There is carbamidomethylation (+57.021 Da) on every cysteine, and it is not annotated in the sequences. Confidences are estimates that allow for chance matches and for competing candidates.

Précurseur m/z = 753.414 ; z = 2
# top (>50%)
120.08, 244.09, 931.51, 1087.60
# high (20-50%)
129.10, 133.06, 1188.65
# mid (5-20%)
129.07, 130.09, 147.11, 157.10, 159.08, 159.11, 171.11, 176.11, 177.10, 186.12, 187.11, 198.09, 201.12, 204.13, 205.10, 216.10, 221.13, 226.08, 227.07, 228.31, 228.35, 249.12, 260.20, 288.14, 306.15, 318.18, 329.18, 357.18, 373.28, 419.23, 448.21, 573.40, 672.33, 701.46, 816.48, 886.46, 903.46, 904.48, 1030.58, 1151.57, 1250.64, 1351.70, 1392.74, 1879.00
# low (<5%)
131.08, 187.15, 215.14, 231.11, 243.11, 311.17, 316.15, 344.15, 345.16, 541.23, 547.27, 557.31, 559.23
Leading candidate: LGFTGVDDQSLLLK (confident, 99%)
Mods: none | Elemental formula: C68H112N16O22 | Calculated monoisotopic mass: 1504.8137 Da | Protein: Outer membrane protein P4 (hel, A0AAX2J3Y7) | Location: 150-163 | Species: Kingella kingae | Residues whose order the peaks leave open: S10-L11
Peaks accounted for:
147.11 → y1
260.20 → y2
373.28 → y3
573.40 → y5
701.46 → y6
816.48 → y7
931.51 → y8
1030.58 → y9
1087.60 → y10
1188.65 → y11
1392.74 → y13
171.11 → b2
318.18 → b3
419.23 → b4
129.10 → y1-H2O
130.09 → y1-NH3
557.31 → b6-H2O
672.33 → b7-H2O
131.08 → internal TG-CO
157.10 → internal GV
159.08 → internal TG
177.10 → internal GF-CO
198.09 → internal QS-H2O
201.12 → internal SL
205.10 → internal GF
216.10 → internal QS
221.13 → internal FT-CO
231.11 → internal FT-H2O
244.09 → internal DQ
249.12 → internal FT
288.14 → internal GFT-H2O
306.15 → internal GFT
311.17 → internal QSL-H2O
329.18 → internal QSL
120.08 → imm. F

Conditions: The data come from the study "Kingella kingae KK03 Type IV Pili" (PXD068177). This one is from Kingella kingae PYKK081. The sample: strain: KK03; genotype: wild type; material: purified type IV pili; medium: chocolate agar. The digestion used trypsin. MS/MS acquired on Orbitrap Exploris 480.